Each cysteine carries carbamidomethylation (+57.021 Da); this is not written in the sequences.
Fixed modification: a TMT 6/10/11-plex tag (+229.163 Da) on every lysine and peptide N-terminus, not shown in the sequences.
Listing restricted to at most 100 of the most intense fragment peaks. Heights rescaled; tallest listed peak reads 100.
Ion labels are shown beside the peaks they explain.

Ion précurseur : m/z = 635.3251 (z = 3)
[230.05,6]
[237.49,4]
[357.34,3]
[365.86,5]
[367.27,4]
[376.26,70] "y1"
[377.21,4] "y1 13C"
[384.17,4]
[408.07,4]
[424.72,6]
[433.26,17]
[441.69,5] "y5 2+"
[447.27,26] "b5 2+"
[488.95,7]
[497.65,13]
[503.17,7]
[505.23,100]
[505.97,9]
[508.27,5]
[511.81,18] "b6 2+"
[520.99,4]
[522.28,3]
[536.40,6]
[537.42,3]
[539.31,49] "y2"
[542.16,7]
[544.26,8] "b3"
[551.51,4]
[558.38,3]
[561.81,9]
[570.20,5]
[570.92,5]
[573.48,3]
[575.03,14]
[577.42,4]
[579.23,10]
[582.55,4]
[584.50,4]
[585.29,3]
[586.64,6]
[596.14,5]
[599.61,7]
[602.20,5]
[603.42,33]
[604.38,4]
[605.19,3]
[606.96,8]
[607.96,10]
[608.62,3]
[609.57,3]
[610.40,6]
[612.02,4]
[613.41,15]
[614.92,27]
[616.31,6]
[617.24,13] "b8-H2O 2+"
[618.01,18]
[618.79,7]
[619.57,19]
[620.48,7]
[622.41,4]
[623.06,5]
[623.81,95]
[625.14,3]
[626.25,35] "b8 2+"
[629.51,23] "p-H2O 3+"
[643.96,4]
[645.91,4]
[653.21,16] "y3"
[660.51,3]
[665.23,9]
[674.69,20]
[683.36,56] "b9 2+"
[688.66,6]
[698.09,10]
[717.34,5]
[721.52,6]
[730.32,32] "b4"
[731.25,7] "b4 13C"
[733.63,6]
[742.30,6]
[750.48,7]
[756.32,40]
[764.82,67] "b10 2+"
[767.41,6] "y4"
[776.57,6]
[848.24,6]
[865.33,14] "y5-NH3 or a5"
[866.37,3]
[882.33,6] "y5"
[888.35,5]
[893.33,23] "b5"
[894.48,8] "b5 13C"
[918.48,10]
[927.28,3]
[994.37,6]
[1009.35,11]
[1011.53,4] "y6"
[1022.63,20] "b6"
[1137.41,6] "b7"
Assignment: SLNWYEDNNYK
Confidence: 0.99
Alternative assignments: none found
Mods: only the fixed ones
Theoretical neutral mass: 1902.9518 Da
Cleavages seen: 8 of 10
Species: Mus musculus
Precursor neutral mass: 1902.953 Da

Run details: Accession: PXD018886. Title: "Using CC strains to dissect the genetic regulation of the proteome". Derived from Mus musculus. Experimental condition: material: liver; strain: Collaborative Cross inbred strains (mixed); mixed: 10 Collaborative Cross mice of both sexes plus pooled reference channel. Digestion: trypsin. Spectra from Orbitrap Fusion Lumos, fragmentation method CID. MS2 resolution: low (0.5 m/z tolerance).